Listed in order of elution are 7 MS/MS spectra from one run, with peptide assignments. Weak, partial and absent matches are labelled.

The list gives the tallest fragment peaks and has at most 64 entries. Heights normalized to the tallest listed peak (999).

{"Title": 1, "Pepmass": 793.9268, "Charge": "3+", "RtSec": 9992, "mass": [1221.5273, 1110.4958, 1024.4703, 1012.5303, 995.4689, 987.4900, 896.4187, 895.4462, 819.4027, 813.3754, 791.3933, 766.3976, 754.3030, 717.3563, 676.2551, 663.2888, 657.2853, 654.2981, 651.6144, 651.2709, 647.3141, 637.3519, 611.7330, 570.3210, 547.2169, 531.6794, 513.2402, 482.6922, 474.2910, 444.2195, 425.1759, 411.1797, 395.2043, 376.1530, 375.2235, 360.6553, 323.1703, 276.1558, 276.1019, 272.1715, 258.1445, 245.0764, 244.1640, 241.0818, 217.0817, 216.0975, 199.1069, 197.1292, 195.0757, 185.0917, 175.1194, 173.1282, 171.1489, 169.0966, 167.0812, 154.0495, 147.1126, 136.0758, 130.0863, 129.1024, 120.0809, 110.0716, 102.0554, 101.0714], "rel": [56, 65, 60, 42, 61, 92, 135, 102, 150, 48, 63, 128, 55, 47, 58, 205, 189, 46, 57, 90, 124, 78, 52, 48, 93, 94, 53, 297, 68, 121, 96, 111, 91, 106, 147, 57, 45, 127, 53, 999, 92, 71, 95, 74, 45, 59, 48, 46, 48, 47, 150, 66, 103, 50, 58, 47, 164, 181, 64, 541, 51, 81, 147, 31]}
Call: RTADS[Phospho]S[Phospho]S[Phospho]S[Phospho]EDEEEYVVEK (95%)
Mods: phosphorylation on S5, phosphorylation on S6, phosphorylation on S7 and phosphorylation on S8; Calculated mass: 2378.7519 Da; Backbone bonds with an ion: 8 of 17; Protein's organism: Homo sapiens
Peak annotations: 147.1126 -> y(1) +K, 276.1558 -> y(2) +E, 375.2235 -> y(3) +V, 474.2910 -> y(4) +V, 637.3519 -> y(5) +Y, 766.3976 -> y(6) +E, 895.4462 -> y(7) +E, 444.2195 -> b(4), 129.1024 -> y(1)-H2O, 130.0863 -> y(1)-NH3, 258.1445 -> y(2)-H2O, 513.2402 -> b(5)-H3PO4, 102.0554 -> immonium E, 136.0758 -> immonium Y

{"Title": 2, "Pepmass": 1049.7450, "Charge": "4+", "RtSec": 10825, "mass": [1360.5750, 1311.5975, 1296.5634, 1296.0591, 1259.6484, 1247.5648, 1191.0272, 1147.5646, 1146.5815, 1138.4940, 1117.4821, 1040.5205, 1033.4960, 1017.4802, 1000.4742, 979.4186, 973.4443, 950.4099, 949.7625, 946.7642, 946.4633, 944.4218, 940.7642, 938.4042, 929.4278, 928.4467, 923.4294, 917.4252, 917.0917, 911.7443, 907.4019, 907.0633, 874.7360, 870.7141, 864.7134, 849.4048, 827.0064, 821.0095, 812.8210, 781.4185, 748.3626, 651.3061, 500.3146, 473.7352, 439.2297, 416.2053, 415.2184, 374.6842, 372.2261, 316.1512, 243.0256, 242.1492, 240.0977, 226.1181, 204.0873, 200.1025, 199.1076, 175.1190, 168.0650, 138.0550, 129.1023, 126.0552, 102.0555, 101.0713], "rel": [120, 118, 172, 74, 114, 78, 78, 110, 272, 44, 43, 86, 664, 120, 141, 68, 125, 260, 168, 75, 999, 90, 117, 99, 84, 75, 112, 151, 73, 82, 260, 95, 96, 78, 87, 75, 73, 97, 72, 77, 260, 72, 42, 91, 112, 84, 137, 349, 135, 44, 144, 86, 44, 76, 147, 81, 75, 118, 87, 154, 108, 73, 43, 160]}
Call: QLS[Phospho]ADSAEAHSAHQQPPHYTTSALQQALLSPTPPDYTR selected as M+1 (20%) / QLSADS[Phospho]AEAHSAHQQPPHYTTSALQQALLSPTPPDYTR selected as M+1 (15%) / QLSADSAEAHSAHQQPPHYTTS[Phospho]ALQQALLSPTPPDYTR selected as M+1 (15%) / QLSADSAEAHS[Phospho]AHQQPPHYTTSALQQALLSPTPPDYTR selected as M+1 (10%)
Peak annotations for the leading candidate: 175.1190 -> y(1) +R, 439.2297 -> y(3) +YT, 651.3061 -> y(5) +PD, 748.3626 -> y(6) +P, 374.6842 -> y(6)²⁺, 849.4048 -> y(7) +T, 946.4633 -> y(8) +P, 473.7352 -> y(8)²⁺, 1033.4960 -> y(9) +S, 1146.5815 -> y(10) +L, 1259.6484 -> y(11) +L, 1017.4802 -> y(37)⁴⁺, 242.1492 -> b(2) +QL, 416.2053 -> y(7)-H2O²⁺, 928.4467 -> y(8)-H2O, 929.4278 -> y(8)-NH3, 812.8210 -> b(15)-NH3²⁺, 1296.0591 -> b(24)-H2O²⁺, 1296.5634 -> b(24)-NH3²⁺, 1360.5750 -> b(25)-NH3²⁺, 101.0713 -> a(1), 199.1076 -> int(PT), 200.1025 -> int(QA), 226.1181 -> int(QP), 102.0555 -> immonium E

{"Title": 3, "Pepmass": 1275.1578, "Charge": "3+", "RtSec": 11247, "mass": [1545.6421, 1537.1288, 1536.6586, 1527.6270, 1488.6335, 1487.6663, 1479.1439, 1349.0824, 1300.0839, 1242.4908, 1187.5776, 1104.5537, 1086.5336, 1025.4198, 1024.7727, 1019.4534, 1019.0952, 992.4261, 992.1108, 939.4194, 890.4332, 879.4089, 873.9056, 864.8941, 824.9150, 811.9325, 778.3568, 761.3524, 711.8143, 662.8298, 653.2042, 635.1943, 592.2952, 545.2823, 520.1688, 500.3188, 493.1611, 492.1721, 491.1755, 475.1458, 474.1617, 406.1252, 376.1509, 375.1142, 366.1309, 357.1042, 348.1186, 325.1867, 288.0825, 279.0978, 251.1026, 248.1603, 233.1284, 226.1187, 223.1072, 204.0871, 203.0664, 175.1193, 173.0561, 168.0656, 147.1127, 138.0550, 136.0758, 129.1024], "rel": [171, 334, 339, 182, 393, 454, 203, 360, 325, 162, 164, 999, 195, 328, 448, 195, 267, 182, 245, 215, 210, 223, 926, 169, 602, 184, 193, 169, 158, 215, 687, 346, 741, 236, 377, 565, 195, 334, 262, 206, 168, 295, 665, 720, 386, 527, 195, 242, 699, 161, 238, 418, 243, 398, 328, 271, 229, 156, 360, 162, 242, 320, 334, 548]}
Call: DGDSYDPYDFS[Phospho]DTEEEMPQVHT[Phospho]PKTADSQETK selected as M+1 (70%) / DGDSYDPYDFSDT[Phospho]EEEMPQVHT[Phospho]PKTADSQETK selected as M+1 (25%)
Protein's organism: Homo sapiens
Peak annotations for the leading candidate: 147.1127 -> y(1) +K, 248.1603 -> y(2) +T, 592.2952 -> y(5) +SQE, 778.3568 -> y(7) +AD, 879.4089 -> y(8) +T, 1104.5537 -> y(10) +PK, 711.8143 -> y(12)²⁺ +HT[Phospho], 761.3524 -> y(13)²⁺ +V, 873.9056 -> y(15)²⁺ +PQ, 939.4194 -> y(16)²⁺ +M, 173.0561 -> b(2) +DG, 288.0825 -> b(3) +D, 375.1142 -> b(4) +S, 653.2042 -> b(6) +YD, 129.1024 -> y(1)-H2O, 1086.5336 -> y(10)-H2O, 662.8298 -> y(12)-H3PO4²⁺, 824.9150 -> y(15)-H3PO4²⁺, 864.8941 -> y(15)-H2O²⁺, 890.4332 -> y(16)-H3PO4²⁺, 1349.0824 -> y(23)-H3PO4²⁺, 357.1042 -> b(4)-H2O, 520.1688 -> b(5)-H2O, 635.1943 -> b(6)-H2O, 203.0664 -> int(DS), 223.1072 -> int(SY-CO), 226.1187 -> int(PQ), 251.1026 -> int(SY), 279.0978 -> int(YD), 325.1867 -> int(PQV), 348.1186 -> int(DSY-H2O), 366.1309 -> int(DSY), 376.1509 -> int(YDP), 491.1755 -> int(DPYD), 136.0758 -> immonium Y

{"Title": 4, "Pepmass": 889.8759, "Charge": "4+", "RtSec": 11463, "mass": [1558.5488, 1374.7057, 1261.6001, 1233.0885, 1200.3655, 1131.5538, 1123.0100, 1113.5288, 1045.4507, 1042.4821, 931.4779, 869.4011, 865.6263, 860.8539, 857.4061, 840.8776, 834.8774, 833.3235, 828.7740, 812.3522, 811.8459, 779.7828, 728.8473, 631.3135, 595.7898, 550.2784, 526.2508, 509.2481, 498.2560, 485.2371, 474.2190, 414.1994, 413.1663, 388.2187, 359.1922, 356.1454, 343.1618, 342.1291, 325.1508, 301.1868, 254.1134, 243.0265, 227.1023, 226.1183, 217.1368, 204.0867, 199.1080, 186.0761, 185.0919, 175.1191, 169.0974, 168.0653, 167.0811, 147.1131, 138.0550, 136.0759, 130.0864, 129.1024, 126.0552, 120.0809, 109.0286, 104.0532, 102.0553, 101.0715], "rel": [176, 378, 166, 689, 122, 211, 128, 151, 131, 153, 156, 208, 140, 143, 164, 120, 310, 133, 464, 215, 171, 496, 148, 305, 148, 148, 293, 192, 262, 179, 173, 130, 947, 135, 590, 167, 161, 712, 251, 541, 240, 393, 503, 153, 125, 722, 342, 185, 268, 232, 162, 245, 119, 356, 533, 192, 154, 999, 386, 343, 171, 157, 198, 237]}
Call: MLPHAPGVQMQAIPEDAIPEES[Phospho]GDEDEDDPDK selected as M+1 (90%)
Mods: phosphorylation on S22; Calculated mass: 3554.4742 Da; Backbone bonds with an ion: 10 of 31; Protein's organism: Homo sapiens
Peak annotations: 147.1131 -> y(1) +K, 359.1922 -> y(3) +PD, 474.2190 -> y(4) +D, 833.3235 -> y(7) +DED, 828.7740 -> y(14)²⁺, 550.2784 -> b(5), 931.4779 -> b(9), 595.7898 -> b(11)²⁺ +MQ, 1261.6001 -> b(12) +A, 631.3135 -> b(12)²⁺, 1374.7057 -> b(13) +I, 129.1024 -> y(1)-H2O, 130.0864 -> y(1)-NH3, 1558.5488 -> y(14)-H3PO4, 779.7828 -> y(14)-H3PO4²⁺, 217.1368 -> a(2), 226.1183 -> int(APG), 342.1291 -> int(PED), 356.1454 -> int(PEE), 413.1663 -> int(PEDA), 526.2508 -> int(PEDAI), 101.0715 -> immonium Q, 102.0553 -> immonium E, 104.0532 -> immonium M

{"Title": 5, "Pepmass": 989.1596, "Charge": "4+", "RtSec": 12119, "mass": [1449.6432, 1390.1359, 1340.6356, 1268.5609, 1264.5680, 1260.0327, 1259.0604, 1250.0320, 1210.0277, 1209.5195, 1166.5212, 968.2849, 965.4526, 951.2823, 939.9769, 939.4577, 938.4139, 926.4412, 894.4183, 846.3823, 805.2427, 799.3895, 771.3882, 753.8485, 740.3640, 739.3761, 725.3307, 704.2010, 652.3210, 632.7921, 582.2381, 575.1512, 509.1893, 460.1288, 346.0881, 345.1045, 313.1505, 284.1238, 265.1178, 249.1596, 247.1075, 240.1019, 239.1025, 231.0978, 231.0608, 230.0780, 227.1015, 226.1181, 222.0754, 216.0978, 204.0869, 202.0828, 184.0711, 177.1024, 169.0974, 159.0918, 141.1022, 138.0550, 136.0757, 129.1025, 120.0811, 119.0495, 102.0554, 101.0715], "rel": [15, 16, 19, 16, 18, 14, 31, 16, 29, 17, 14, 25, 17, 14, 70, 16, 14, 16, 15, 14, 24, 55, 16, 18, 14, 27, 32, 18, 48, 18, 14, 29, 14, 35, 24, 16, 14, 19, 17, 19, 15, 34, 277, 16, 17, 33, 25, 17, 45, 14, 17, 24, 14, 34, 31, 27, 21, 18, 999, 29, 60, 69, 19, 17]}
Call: GFGSFRFPS[Phospho]GNQGGAGPSQGSGGGTGGSVYTEDNDDDLYG selected as M+2 (50%)
Peak annotations: 239.1025 -> y(2) +YG, 582.2381 -> y(5) +DDL, 652.3210 -> b(6), 799.3895 -> b(7) +F, 965.4526 -> b(9)-H3PO4, 1264.5680 -> b(12)-H3PO4, 632.7921 -> b(12)-H3PO4²⁺, 1449.6432 -> b(15)-H3PO4, 725.3307 -> b(15)-H3PO4²⁺, 753.8485 -> b(16)-H3PO4²⁺, 938.4139 -> b(20)-H3PO4²⁺, 177.1024 -> a(2), 771.3882 -> a(7), 184.0711 -> int(GSG-H2O), 202.0828 -> int(GSG), 216.0978 -> int(SQ), 226.1181 -> int(AGP), 230.0780 -> int(DN), 231.0608 -> int(DD), 231.0978 -> int(TE), 247.1075 -> int(YT-H2O), 265.1178 -> int(YT), 313.1505 -> int(PSQ), 345.1045 -> int(DND), 346.0881 -> int(DDD), 460.1288 -> int(DNDD), 509.1893 -> int(YTED), 101.0715 -> immonium Q, 102.0554 -> immonium E, 120.0811 -> immonium F, 136.0757 -> immonium Y

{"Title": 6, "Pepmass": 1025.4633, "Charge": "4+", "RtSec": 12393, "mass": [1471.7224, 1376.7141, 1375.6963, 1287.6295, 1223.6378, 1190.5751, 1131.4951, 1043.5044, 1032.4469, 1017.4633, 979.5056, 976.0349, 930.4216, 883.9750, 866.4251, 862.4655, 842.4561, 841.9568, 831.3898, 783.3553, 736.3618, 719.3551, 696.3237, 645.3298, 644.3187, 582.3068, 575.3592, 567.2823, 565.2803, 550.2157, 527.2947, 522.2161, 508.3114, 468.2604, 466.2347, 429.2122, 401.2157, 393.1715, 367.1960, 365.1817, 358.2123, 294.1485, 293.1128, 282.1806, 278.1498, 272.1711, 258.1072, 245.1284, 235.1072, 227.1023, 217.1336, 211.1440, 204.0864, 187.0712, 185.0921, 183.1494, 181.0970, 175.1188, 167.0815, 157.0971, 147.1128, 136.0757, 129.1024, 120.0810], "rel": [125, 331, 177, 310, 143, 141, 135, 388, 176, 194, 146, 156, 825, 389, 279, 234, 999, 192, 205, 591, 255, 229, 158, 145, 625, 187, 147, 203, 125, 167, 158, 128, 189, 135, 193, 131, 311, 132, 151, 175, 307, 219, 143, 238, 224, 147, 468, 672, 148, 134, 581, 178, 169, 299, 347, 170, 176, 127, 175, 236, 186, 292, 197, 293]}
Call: GEAYEPLAWNPEES[Phospho]TGGPHSAPPTAPSPFLFSETTAM[Oxidation]K selected as M+1 (40%) / GEAYEPLAWNPEESTGGPHS[Phospho]APPTAPSPFLFSETTAM[Oxidation]K selected as M+1 (25%) / GEAYEPLAWNPEEST[Phospho]GGPHSAPPTAPSPFLFSETTAM[Oxidation]K selected as M+1 (20%) / GEAYEPLAWNPEESTGGPHSAPPT[Phospho]APSPFLFSETTAM[Oxidation]K selected as M+1 (5%)
Protein's organism: Homo sapiens
Peak annotations for the leading candidate: 147.1128 -> y(1) +K, 294.1485 -> y(2) +M[Oxidation], 365.1817 -> y(3) +A, 466.2347 -> y(4) +T, 567.2823 -> y(5) +T, 696.3237 -> y(6) +E, 783.3553 -> y(7) +S, 930.4216 -> y(8) +F, 1043.5044 -> y(9) +L, 1190.5751 -> y(10) +F, 1287.6295 -> y(11) +P, 644.3187 -> y(11)²⁺, 1471.7224 -> y(13) +PS, 736.3618 -> y(13)²⁺, 187.0712 -> b(2) +GE, 258.1072 -> b(3) +A, 550.2157 -> b(5) +YE, 831.3898 -> b(8) +PLA, 1017.4633 -> b(9) +W, 129.1024 -> y(1)-H2O, 719.3551 -> y(7)-CH4SO, 866.4251 -> y(8)-CH4SO, 979.5056 -> y(9)-CH4SO, 1223.6378 -> y(11)-CH4SO, 522.2161 -> a(5), 282.1806 -> int(PLA), 358.2123 -> int(PFL), 367.1960 -> int(APPT), 429.2122 -> int(PSPF), 468.2604 -> int(PLAW), 582.3068 -> int(PLAWN), 120.0810 -> immonium F, 136.0757 -> immonium Y

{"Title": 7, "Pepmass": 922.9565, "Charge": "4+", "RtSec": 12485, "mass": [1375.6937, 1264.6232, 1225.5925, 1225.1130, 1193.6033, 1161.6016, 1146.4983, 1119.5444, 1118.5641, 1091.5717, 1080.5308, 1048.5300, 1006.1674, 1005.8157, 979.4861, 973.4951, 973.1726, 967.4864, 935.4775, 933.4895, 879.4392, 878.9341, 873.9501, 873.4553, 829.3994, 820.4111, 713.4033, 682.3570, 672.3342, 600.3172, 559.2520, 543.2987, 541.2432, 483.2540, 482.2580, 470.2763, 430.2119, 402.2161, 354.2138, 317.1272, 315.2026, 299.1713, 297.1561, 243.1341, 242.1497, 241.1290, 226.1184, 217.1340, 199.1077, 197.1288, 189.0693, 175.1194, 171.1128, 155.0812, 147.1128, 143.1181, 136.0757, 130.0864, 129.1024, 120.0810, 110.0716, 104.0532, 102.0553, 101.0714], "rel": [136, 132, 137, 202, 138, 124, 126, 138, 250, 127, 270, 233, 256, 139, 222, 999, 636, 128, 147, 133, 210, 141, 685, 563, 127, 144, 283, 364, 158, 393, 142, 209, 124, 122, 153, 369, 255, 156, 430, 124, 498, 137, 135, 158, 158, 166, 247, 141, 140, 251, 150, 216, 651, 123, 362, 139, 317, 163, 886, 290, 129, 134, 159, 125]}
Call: LGAGMLEPPFKPDPQAIYC[Carbamidomethyl]KDVLDIEQFS[Phospho]TVK selected as M+2 (70%) / LGAGMLEPPFKPDPQAIYC[Carbamidomethyl]KDVLDIEQFST[Phospho]VK selected as M+2 (20%)
Protein's organism: Homo sapiens
Peak annotations for the leading candidate: 147.1128 -> y(1) +K, 1146.4983 -> y(9), 1005.8157 -> y(25)³⁺, 171.1128 -> b(2) +LG, 242.1497 -> b(3) +A, 299.1713 -> b(4) +G, 430.2119 -> b(5) +M, 543.2987 -> b(6) +L, 672.3342 -> b(7) +E, 129.1024 -> y(1)-H2O, 130.0864 -> y(1)-NH3, 1048.5300 -> y(9)-H3PO4, 1118.5641 -> y(19)-H3PO4²⁺, 873.4553 -> b(17)-NH3²⁺, 143.1181 -> a(2), 402.2161 -> a(5), 297.1561 -> int(PQA), 317.1272 -> int(GAGM), 470.2763 -> int(PPFK), 682.3570 -> int(PPFKPD), 101.0714 -> immonium Q, 102.0553 -> immonium E, 104.0532 -> immonium M, 120.0810 -> immonium F, 136.0757 -> immonium Y, 873.9501 -> b(17)-NH3²⁺+i

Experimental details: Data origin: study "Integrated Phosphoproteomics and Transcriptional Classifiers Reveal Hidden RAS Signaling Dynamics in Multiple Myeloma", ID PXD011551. This sample is of Homo sapiens origin. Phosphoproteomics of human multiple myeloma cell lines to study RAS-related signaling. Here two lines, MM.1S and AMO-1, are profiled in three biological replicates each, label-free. The sample: health: multiple myeloma; strain: AMO-1; extract: phosphopeptide enrichment (Fe3+-IMAC). Enzymatic digestion was performed using trypsin. Fragment spectra were generated by HCD and measured on Q Exactive Plus.